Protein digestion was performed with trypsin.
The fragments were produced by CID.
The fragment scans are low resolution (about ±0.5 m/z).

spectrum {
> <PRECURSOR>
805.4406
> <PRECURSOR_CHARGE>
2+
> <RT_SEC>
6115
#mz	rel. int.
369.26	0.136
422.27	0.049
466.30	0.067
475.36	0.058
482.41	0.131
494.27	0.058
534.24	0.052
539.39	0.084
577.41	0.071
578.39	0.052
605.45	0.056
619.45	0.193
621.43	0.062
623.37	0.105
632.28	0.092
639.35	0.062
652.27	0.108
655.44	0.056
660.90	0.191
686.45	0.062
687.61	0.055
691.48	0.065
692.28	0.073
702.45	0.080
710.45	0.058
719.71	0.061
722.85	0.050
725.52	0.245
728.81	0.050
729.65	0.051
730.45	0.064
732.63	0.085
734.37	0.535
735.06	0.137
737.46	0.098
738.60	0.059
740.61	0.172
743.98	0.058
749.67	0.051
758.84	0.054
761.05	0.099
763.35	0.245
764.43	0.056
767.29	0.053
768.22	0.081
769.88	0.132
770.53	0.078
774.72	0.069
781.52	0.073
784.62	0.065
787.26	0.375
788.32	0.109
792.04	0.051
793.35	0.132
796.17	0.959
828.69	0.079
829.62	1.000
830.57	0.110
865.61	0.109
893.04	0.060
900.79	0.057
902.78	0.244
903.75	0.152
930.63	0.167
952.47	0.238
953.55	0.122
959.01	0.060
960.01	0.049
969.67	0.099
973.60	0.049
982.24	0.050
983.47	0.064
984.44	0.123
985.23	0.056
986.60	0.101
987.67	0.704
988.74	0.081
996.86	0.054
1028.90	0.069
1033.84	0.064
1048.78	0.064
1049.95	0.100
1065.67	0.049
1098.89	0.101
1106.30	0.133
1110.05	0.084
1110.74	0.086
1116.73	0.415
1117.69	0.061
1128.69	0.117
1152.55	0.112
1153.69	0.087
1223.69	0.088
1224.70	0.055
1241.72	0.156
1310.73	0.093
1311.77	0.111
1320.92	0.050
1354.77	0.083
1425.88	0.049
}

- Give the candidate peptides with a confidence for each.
  AAFGFEGTPIHIIAR(+10.01)
Assignment confidence: secure

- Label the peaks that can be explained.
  {"369.26": "y3", "466.30": "a5", "482.41": "y4", "494.27": "b5", "605.45": "b6-H2O", "619.45": "y5", "623.37": "b6", "660.90": "y12^2", "732.63": "y6", "734.37": "y13^2", "763.35": "b8-H2O", "764.43": "b8-H2O 13C", "781.52": "b8", "796.17": "precursor-H2O^2", "829.62": "y7", "830.57": "y7 13C", "930.63": "y8", "969.67": "y9-H2O", "973.60": "b10-H2O", "987.67": "y9", "988.74": "y9 13C", "1116.73": "y10", "1117.69": "y10 13C", "1128.69": "b11", "1223.69": "b12-H2O", "1224.70": "b12-H2O 13C", "1241.72": "b12", "1320.92": "y12", "1354.77": "b13", "1425.88": "b14"}

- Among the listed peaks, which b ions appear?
  b5, b6, b8, b11, b12, b13 and b14.

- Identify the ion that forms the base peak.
  That peak, m/z 829.62, is y7: the last 7 residues (PIHIIAR), charge 1+.

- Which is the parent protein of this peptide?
  GTPase Der (der, A6QH24), residues 419 to 433.